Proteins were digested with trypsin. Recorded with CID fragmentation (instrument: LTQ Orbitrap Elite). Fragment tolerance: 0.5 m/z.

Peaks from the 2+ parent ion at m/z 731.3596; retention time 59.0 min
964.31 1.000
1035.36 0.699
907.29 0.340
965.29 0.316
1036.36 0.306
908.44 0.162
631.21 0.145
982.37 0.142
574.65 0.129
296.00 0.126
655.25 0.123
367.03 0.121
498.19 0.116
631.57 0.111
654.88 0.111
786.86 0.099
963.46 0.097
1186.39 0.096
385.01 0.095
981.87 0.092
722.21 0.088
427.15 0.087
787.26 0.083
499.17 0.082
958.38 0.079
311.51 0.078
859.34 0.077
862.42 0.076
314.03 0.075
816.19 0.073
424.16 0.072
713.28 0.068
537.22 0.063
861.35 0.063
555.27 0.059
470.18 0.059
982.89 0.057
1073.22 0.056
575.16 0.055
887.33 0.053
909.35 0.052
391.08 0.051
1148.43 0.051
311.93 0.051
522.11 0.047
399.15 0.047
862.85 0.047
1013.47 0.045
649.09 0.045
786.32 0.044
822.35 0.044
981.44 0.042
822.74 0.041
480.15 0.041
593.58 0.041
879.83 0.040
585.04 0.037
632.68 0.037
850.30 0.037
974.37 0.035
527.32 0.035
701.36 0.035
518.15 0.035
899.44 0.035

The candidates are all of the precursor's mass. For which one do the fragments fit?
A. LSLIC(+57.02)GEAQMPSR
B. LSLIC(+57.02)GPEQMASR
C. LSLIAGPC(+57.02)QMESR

C; LSLIAGPC(+57.02)QMESR. b and y ions that find a matching peak: 7 for A, 7 for B and 13 for C.

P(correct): 99%
Peaks accounted for:
b(3)-H2O+ 296.00
b(3)+ 314.03
y(3)+ 391.08
a(4)+ 399.15
b(4)+ 427.15
a(5)+ 470.18
b(5)-H2O+ 480.15
b(5)+ 498.19
y(9)++ 518.15
y(4)+ 522.11
a(6)+ 527.32
b(6)-H2O+ 537.22
b(6)+ 555.27
y(10)++ 574.65
y(11)++ 631.21
precursor-H2O++ 722.21
y(7)+ 907.29
y(7)+ M+1 908.44
y(8)+ 964.31
y(8)+ M+1 965.29
y(9)+ 1035.36
y(9)+ M+1 1036.36
y(10)+ 1148.43